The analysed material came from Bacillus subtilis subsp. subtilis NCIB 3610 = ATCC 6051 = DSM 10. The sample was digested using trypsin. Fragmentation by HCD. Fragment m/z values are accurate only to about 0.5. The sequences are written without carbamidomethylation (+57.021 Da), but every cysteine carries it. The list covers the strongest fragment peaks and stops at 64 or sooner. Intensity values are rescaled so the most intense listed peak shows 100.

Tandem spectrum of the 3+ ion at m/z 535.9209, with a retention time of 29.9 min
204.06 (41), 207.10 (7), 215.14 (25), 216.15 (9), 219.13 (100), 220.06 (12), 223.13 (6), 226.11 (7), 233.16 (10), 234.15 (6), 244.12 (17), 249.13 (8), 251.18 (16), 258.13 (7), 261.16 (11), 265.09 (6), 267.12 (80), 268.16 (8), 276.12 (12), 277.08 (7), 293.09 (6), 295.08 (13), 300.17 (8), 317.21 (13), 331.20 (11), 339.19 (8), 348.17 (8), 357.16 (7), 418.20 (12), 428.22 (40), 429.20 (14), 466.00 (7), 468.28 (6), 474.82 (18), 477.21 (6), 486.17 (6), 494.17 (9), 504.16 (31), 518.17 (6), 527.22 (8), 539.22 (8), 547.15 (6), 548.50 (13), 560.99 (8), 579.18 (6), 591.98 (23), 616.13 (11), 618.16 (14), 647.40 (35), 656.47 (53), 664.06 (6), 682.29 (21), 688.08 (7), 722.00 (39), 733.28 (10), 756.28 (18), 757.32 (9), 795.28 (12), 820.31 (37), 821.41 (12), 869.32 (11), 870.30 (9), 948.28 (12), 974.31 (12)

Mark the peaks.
[(204.06, "y2 +GK"), (317.21, "y3 +I"), (418.20, "y4 +T"), (547.15, "y5 +E"), (618.16, "y6 +A"), (733.28, "y7 +D"), (820.31, "y8 +S"), (948.28, "y9 +K"), (474.82, "y9^2"), (548.50, "y10^2 +F"), (591.98, "y11^2 +S"), (656.47, "y12^2 +E"), (722.00, "y13^2 +M"), (295.08, "b2 +YM"), (300.17, "y3-NH3"), (647.40, "y12-H2O^2"), (428.22, "b7-H2O^2"), (267.12, "a2"), (821.41, "y8 M+1")]

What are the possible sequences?
* YMESFKSDAETIGK (prob. 99%)

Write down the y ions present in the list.
y2, y3, y4, y5, y6, y7, y8, y9, y10, y11, y12 and y13.

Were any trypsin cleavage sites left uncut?
Missed sites: 1, after K6.

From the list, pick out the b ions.
b2.

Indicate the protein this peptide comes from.
Petrobactin-binding protein YclQ (yclQ, P94421), residues 148 to 161.